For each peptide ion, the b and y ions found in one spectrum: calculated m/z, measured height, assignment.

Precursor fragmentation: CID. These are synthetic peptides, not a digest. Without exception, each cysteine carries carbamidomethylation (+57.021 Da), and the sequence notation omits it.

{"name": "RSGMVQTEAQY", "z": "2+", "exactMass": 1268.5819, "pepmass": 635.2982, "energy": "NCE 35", "mass_to_charge": [182.081, 310.140, 381.177, 432.202, 445.213, 480.732, 510.219, 531.271, 544.761, 611.267, 659.329, 739.326, 760.377, 838.394, 889.420, 960.457, 1088.515], "ab": [10, 80, 110, 60, 50, 220, 40, 170, 999, 110, 200, 90, 90, 30, 290, 270, 80], "ion": ["y1+", "y2+", "y3+", "b4+", "b8++", "b9++", "y4+", "b5+", "b10++", "y5+", "b6+", "y6+", "b7+", "y7+", "b8+", "b9+", "b10+"]}

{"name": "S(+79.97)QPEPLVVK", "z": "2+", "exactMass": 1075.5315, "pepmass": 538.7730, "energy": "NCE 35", "mass_to_charge": [246.181, 296.064, 345.250, 391.245, 522.160, 555.386, 684.429, 732.296, 781.482, 831.365, 930.433], "ab": [80, 190, 20, 300, 50, 90, 20, 10, 999, 40, 20], "ion": ["y2+", "b2+", "y3+", "y7++", "b4+", "y5+", "y6+", "b6+", "y7+", "b7+", "b8+"]}

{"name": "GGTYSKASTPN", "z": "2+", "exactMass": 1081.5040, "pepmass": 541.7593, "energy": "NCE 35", "mass_to_charge": [216.098, 230.114, 331.161, 333.166, 379.161, 418.193, 427.206, 434.214, 466.193, 475.733, 484.738, 489.230, 513.249, 594.288, 617.325, 665.325, 704.357, 752.357, 853.405, 867.421, 950.458], "ab": [42, 662, 400, 42, 53, 42, 21, 84, 137, 337, 179, 137, 105, 63, 126, 105, 294, 484, 999, 74, 53], "ion": ["b3+", "y2+", "y3+", "b7++", "b4+", "y4+", "b9++", "y8++", "b5+", "b10++", "y9++", "y5+", "y10++", "b6+", "y6+", "b7+", "y7+", "b8+", "b9+", "y8+", "b10+"]}

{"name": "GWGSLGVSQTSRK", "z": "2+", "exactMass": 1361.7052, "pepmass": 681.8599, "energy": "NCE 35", "mass_to_charge": [244.108, 301.130, 303.214, 353.696, 388.162, 390.246, 403.230, 431.741, 488.283, 491.294, 501.246, 531.799, 558.267, 560.309, 608.807, 619.352, 653.349, 657.336, 706.384, 744.367, 805.453, 862.474, 872.426, 973.474, 975.558, 1062.590, 1119.612, 1216.607], "ab": [87, 37, 25, 25, 50, 75, 12, 75, 125, 187, 87, 175, 50, 762, 50, 162, 125, 100, 861, 25, 237, 999, 37, 37, 212, 37, 187, 137], "ion": ["b2+", "b3+", "y2+", "y6++", "b4+", "y3+", "y7++", "y8++", "y9++", "y4+", "b5+", "y10++", "b6+", "y11++", "b12++", "y5+", "y12++", "b7+", "y6+", "b8+", "y7+", "y8+", "b9+", "b10+", "y9+", "y10+", "y11+", "b12+"]}

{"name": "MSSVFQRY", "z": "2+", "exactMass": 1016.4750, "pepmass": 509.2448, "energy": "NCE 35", "mass_to_charge": [182.081, 219.080, 306.112, 307.158, 338.182, 400.208, 405.180, 418.708, 443.725, 466.241, 552.249, 613.309, 680.307, 712.378, 799.410, 836.408, 886.442], "ab": [100, 190, 40, 80, 170, 80, 140, 440, 50, 310, 40, 999, 40, 170, 490, 140, 200], "ion": ["y1+", "b2+", "b3+", "y4++", "y2+", "y6++", "b4+", "b7++", "y7++", "y3+", "b5+", "y4+", "b6+", "y5+", "y6+", "b7+", "y7+"]}

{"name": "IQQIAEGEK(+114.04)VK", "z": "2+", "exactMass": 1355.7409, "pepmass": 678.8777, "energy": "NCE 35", "mass_to_charge": [242.150, 246.181, 370.208, 437.735, 483.293, 488.319, 494.277, 554.330, 556.291, 558.306, 605.825, 617.362, 622.336, 674.383, 683.372, 740.394, 803.426, 869.436, 874.463, 987.547, 1111.574, 1115.605, 1210.643], "ab": [240, 40, 370, 60, 240, 220, 10, 120, 20, 180, 40, 100, 160, 30, 10, 40, 410, 80, 999, 450, 50, 619, 180], "ion": ["b2+", "y2+", "b3+", "y7++", "b4+", "y3+", "y8++", "b5+", "b9++", "y9++", "b10++", "y4+", "y10++", "y5+", "b6+", "b7+", "y6+", "b8+", "y7+", "y8+", "b9+", "y9+", "b10+"]}

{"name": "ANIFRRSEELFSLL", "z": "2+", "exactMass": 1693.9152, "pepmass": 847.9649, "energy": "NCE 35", "mass_to_charge": [423.241, 479.286, 487.762, 552.283, 592.370, 602.341, 608.825, 625.349, 682.359, 698.883, 721.413, 725.875, 755.425, 758.442, 782.418, 812.446, 974.517, 1093.589, 1103.559], "ab": [71, 71, 535, 999, 36, 178, 285, 36, 357, 107, 36, 535, 250, 250, 928, 107, 107, 214, 36], "ion": ["b7++", "y4+", "b8++", "b9++", "y5+", "b5+", "b10++", "y10++", "b11++", "y11++", "y6+", "b12++", "y12++", "b6+", "b13++", "y13++", "b8+", "y9+", "b9+"]}

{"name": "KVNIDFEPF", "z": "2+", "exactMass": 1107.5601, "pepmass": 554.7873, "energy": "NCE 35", "mass_to_charge": [263.139, 342.214, 392.182, 423.721, 455.298, 472.248, 539.250, 570.325, 654.277, 717.393, 846.436, 881.404], "ab": [599, 10, 60, 10, 190, 110, 20, 40, 100, 90, 999, 10], "ion": ["y2+", "b3+", "y3+", "b7++", "b4+", "b8++", "y4+", "b5+", "y5+", "b6+", "b7+", "y7+"]}

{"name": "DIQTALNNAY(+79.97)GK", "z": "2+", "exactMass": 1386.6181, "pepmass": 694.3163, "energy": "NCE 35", "mass_to_charge": [204.134, 229.118, 357.177, 373.647, 430.189, 447.164, 458.225, 465.708, 516.232, 518.201, 529.262, 580.261, 632.244, 636.803, 642.346, 746.287, 756.389, 859.371, 870.432, 930.408, 941.469, 1031.456, 1159.514, 1184.498, 1241.520], "ab": [50, 50, 150, 20, 20, 330, 150, 20, 10, 130, 290, 759, 210, 40, 569, 819, 70, 999, 90, 400, 260, 529, 30, 290, 50], "ion": ["y2+", "b2+", "b3+", "y6++", "y7++", "y3+", "b4+", "y8++", "y9++", "y4+", "b5+", "y10++", "y5+", "y11++", "b6+", "y6+", "b7+", "y7+", "b8+", "y8+", "b9+", "y9+", "y10+", "b10+", "b11+"]}

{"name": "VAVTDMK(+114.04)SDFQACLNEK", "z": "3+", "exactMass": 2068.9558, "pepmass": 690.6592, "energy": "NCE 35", "mass_to_charge": [270.181, 276.155, 367.679, 371.229, 390.198, 430.221, 431.708, 473.737, 486.256, 503.282, 505.242, 531.250, 562.756, 604.784, 606.272, 617.296, 663.313, 668.814, 704.332, 727.341, 734.350, 784.348, 792.861, 840.890, 850.374, 859.434, 862.409, 897.911, 900.898, 946.466, 950.432, 962.432, 985.951, 1009.477, 1061.493], "ab": [60, 20, 20, 50, 60, 20, 20, 20, 50, 90, 90, 30, 40, 60, 80, 80, 190, 160, 20, 120, 200, 40, 180, 30, 290, 80, 120, 30, 739, 20, 999, 30, 190, 30, 30], "ion": ["b3+", "y2+", "y6++", "b4+", "y3+", "b7++", "y7++", "b8++", "b5+", "y4+", "y8++", "b9++", "y9++", "b10++", "y10++", "b6+", "y5+", "b11++", "b12++", "y11++", "y6+", "b13++", "y12++", "b14++", "y13++", "b7+", "y7+", "b15++", "y14++", "b8+", "y15++", "b16++", "y16++", "y8+", "b9+"]}

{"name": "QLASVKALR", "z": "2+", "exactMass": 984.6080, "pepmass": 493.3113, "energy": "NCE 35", "mass_to_charge": [359.240, 372.740, 429.282, 487.335, 673.436, 744.473], "ab": [166, 333, 333, 500, 333, 999], "ion": ["y3+", "y7++", "y8++", "y4+", "y6+", "y7+"]}